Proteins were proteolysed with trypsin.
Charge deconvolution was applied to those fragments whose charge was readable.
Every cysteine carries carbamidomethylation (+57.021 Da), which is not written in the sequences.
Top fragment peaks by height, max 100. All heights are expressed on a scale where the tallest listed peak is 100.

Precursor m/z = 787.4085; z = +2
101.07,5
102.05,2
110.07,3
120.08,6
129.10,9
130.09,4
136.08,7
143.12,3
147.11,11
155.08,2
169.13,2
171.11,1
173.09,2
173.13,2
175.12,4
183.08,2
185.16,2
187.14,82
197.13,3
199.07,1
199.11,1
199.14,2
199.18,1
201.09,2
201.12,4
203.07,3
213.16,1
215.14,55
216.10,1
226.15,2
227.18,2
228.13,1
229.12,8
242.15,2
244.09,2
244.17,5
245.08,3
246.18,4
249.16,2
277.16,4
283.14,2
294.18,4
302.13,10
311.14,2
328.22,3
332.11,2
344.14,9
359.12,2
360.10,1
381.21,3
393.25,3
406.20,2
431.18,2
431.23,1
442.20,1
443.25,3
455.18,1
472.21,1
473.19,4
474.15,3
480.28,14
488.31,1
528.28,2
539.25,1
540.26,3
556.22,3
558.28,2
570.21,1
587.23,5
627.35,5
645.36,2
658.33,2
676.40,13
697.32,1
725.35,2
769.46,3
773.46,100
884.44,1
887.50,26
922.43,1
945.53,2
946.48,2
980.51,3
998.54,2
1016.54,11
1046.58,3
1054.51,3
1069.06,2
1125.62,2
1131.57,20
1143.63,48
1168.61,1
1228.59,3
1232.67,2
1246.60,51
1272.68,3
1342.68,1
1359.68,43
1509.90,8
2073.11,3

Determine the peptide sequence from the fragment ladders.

Taking the precursor at m/z 787.4085 with its charge of 2+, we get a neutral mass of 1572.802 Da.

y-ion ladder, read starting at the C-terminus, from H2O plus a proton (19.018):
y1 147.11: +128.09 = K
y2 246.18: +99.07 = V
y3 393.25: +147.07 = F
y4 480.28: +87.03 = S
y6 676.40: +196.12 = maybe P + V; order not shown
y7 773.46: +97.06 = P
y8 887.50: +114.04 = N
y9 1016.54: +129.04 = E
y10 1131.57: +115.03 = D
y11 1246.60: +115.03 = D
y12 1359.68: +113.08 = L/I
Last y -> MH+ (whole peptide): 214.13 = maybe L/I + T; order not shown

The b series is read from the N-terminus and starts from a proton (1.007):
b2 215.14: +214.13 = maybe L/I + T; order not shown
b3 328.22: +113.08 = L/I
b4 443.25: +115.03 = D
b5 558.28: +115.03 = D

So far the sequence reads [214.13 Da]LDDENP[196.12 Da]SFVK, with masses in place of the unread parts. I and L are not distinguished.

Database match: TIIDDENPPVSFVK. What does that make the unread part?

214.13 Da is TI, whose residues add up to 214.132.
196.12 Da is PV, whose residues add up to 196.121.
Total: 1572.804 Da calculated, 1572.802 Da from the precursor.

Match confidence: confident, 99%
Interpreted peaks: immonium E 102.05 | immonium F 120.08 | y1-18 129.10 | y1-17 130.09 | y1 147.11 | a2 187.14 | b2-18 197.13 | II-28 internal 199.18 | ID-28 internal 201.12 | b2 215.14 | EN-28 internal 216.10 | II internal 227.18 | ID internal 229.12 | EN internal 244.09 | DE internal 245.08 | y2 246.18 | PPV internal 294.18 | b3 328.22 | IDD internal 344.14 | DEN internal 359.12 | DDE internal 360.10 | PPVS internal 381.21 | y3 393.25 | PVSF internal 431.23 | b4 443.25 | IDDE internal 473.19 | DDEN internal 474.15 | y4 480.28 | PPVSF internal 528.28 | b5 558.28 | PPVSFV internal 627.35 | y6 676.40 | y7 773.46 | y8 887.50 | y9-18 998.54 | y9 1016.54 | y10 1131.57 | y11-18 1228.59 | y11 1246.60 | y12 1359.68